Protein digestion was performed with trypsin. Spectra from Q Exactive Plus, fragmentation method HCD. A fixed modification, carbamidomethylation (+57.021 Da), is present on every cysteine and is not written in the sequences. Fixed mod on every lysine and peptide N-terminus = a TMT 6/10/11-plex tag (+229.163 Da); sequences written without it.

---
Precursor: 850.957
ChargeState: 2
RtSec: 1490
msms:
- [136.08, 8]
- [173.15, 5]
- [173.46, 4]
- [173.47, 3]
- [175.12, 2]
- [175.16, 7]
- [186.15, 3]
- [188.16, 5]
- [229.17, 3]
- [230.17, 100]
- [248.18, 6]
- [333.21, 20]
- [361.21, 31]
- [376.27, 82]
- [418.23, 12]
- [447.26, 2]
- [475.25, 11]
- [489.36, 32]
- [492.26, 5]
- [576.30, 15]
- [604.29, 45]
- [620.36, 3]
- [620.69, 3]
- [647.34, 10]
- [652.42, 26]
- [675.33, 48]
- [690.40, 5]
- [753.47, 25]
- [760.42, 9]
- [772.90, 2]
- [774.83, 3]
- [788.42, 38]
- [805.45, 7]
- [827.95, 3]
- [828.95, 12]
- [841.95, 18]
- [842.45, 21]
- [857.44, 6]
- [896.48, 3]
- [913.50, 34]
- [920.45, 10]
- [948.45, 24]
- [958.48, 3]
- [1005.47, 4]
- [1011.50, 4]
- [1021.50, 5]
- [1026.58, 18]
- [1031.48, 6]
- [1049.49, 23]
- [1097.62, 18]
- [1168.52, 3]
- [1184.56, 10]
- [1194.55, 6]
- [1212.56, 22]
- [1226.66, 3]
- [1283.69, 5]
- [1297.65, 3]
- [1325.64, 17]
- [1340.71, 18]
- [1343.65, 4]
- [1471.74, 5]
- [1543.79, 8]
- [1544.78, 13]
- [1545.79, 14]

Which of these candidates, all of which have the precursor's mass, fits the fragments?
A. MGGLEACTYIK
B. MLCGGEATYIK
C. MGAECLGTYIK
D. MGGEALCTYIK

D
b and y ions matched in the spectrum: 16 for A, 10 for B, 12 for C and 20 for D.

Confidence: 0.99
Assigned peaks: y1 (376.27), y2 (489.36), y3 (652.42), y4 (753.47), y5 (913.50), y6 (1026.58), y7 (1097.62), y8 (1226.66), y9 (1283.69), y10 (1340.71), b1 (361.21), b2 (418.23), b3 (475.25), b4 (604.29), b5 (675.33), b6 (788.42), b7 (948.45), b8 (1049.49), b9 (1212.56), b10 (1325.64), b8-H2O (1031.48), b9-H2O (1194.55), a1 (333.21), a3 (447.26), a4 (576.30), a5 (647.34), a6 (760.42), a7 (920.45), a8 (1021.50), a9 (1184.56), a10 (1297.65), parent-H2O^2+ (841.95), parent-NH3^2+ (842.45), imm. Y (136.08), whole tag (230.17)